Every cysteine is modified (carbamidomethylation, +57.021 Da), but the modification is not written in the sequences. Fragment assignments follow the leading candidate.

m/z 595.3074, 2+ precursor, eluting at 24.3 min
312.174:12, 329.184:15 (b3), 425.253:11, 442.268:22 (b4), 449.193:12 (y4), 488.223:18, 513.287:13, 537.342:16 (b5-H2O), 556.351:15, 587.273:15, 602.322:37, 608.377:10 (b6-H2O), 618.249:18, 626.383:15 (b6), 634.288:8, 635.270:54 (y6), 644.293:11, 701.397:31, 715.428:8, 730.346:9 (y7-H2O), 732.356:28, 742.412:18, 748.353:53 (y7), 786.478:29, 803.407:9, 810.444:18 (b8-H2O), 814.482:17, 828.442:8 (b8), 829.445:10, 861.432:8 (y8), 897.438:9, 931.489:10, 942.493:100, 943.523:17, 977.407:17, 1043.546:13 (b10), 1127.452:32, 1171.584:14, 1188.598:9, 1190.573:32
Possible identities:
#1 INTLLAN[+0.9840]SSQQ, 0.85
#2 INTLLANSSQ[+0.9840]Q, 0.10
The site of the modification is ambiguous.
Molecular formula: C49H84N14O20
Monoisotopic mass: 1188.5986 Da
Bond coverage: 7 of 10
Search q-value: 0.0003
Source protein: ATP synthase F1, delta subunit (AM587_10004039, W2HKT2)
Protein positions: 221-231
Protein's organism: Phytophthora nicotianae
Order not fixed by the main ion series: I1-T3, S9-Q10

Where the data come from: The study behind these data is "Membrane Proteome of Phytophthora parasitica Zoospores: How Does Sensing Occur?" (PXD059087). Source species: Phytophthora nicotianae. The sample: material: zoospore flagella membrane fraction; time: zoospore stage; medium: V8 liquid medium, then 2% water agar for 7 days, zoospores released in water; extract: membrane-enriched (Mem-PER), SDS-PAGE gel band in-gel tryptic digest. The protease used was trypsin. The instrument in this experiment was timsTOF Pro.